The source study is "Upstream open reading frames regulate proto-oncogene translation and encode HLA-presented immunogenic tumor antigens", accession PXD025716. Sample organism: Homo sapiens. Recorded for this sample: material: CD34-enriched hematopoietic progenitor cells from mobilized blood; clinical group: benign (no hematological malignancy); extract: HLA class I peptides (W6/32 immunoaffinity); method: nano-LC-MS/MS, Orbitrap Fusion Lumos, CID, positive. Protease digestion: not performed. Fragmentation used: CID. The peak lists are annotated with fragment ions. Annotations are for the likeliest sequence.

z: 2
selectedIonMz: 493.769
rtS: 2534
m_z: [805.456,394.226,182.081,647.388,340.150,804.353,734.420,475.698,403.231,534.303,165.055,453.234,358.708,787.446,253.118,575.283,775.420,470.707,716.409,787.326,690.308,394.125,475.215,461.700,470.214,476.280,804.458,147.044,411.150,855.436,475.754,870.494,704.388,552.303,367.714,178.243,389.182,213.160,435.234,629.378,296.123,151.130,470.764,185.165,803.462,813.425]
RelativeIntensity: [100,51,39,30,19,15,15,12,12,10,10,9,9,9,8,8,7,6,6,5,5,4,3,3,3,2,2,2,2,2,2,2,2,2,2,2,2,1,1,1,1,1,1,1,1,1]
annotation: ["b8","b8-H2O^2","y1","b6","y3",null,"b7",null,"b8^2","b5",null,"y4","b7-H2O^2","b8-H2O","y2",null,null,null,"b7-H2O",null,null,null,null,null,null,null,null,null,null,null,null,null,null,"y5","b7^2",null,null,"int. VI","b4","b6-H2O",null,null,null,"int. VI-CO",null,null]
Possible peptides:
* HPTVVISAY - secure
Modified residues: none
Formula: C46H71N11O13
Theoretical neutral mass: 985.5233 Da
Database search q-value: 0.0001
Protein: T-complex protein 1 subunit gamma (CCT3, P49368)
Protein positions: 118-126
Precursor neutral mass: 985.523 Da